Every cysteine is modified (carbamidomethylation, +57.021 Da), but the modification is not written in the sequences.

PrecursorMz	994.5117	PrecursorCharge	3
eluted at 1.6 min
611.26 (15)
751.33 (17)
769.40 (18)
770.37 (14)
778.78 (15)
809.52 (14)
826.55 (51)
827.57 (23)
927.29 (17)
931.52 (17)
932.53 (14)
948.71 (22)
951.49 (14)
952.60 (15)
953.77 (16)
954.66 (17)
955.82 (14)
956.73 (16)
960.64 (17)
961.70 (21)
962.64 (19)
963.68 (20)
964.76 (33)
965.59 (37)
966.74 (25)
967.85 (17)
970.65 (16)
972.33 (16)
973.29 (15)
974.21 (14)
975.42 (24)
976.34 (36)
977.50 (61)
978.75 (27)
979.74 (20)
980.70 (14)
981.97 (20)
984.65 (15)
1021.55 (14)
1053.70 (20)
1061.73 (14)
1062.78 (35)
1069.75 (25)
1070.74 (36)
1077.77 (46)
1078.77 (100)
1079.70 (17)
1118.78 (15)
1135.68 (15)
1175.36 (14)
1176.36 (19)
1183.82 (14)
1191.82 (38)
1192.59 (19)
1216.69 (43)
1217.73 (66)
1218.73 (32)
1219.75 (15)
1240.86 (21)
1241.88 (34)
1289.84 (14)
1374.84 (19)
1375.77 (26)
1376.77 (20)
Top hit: AITDVVNIGIGGSDLGP[Oxidation]YM[Oxidation]VTEALRPYK - unlikely, 30%
Neutral mass: 2980.513 Da
Labelled peaks:
611.26 (15) = n/a
751.33 (17) = n/a
769.40 (18) = n/a
770.37 (14) = n/a
778.78 (15) = n/a
809.52 (14) = n/a
826.55 (51) = b8+
827.57 (23) = b8+ iso1
927.29 (17) = n/a
931.52 (17) = n/a
932.53 (14) = n/a
948.71 (22) = n/a
951.49 (14) = n/a
952.60 (15) = n/a
953.77 (16) = b19++
954.66 (17) = n/a
955.82 (14) = n/a
956.73 (16) = n/a
960.64 (17) = n/a
961.70 (21) = n/a
962.64 (19) = n/a
963.68 (20) = n/a
964.76 (33) = y17++
965.59 (37) = n/a
966.74 (25) = n/a
967.85 (17) = n/a
970.65 (16) = n/a
972.33 (16) = n/a
973.29 (15) = n/a
974.21 (14) = n/a
975.42 (24) = n/a
976.34 (36) = n/a
977.50 (61) = y8+
978.75 (27) = n/a
979.74 (20) = n/a
980.70 (14) = n/a
981.97 (20) = n/a
984.65 (15) = n/a
1021.55 (14) = n/a
1053.70 (20) = b21++ or b11+
1061.73 (14) = n/a
1062.78 (35) = n/a
1069.75 (25) = n/a
1070.74 (36) = n/a
1077.77 (46) = n/a
1078.77 (100) = y20++
1079.70 (17) = n/a
1118.78 (15) = n/a
1135.68 (15) = n/a
1175.36 (14) = n/a
1176.36 (19) = n/a
1183.82 (14) = n/a
1191.82 (38) = y22++
1192.59 (19) = n/a
1216.69 (43) = n/a
1217.73 (66) = n/a
1218.73 (32) = n/a
1219.75 (15) = n/a
1240.86 (21) = n/a
1241.88 (34) = y23++
1289.84 (14) = n/a
1374.84 (19) = n/a
1375.77 (26) = n/a
1376.77 (20) = n/a

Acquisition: Cells pelleted and boiled in SDS buffer; SDS-PAGE with six gel slices per lane; TCEP reduction, iodoacetamide alkylation, trypsin digestion; label-free HPLC-ESI-MS/MS on an LTQ Orbitrap Velos Pro. The digestion used trypsin. Instrument | LTQ Orbitrap Velos. Fragments were measured at unit resolution, so match them within 0.5 m/z.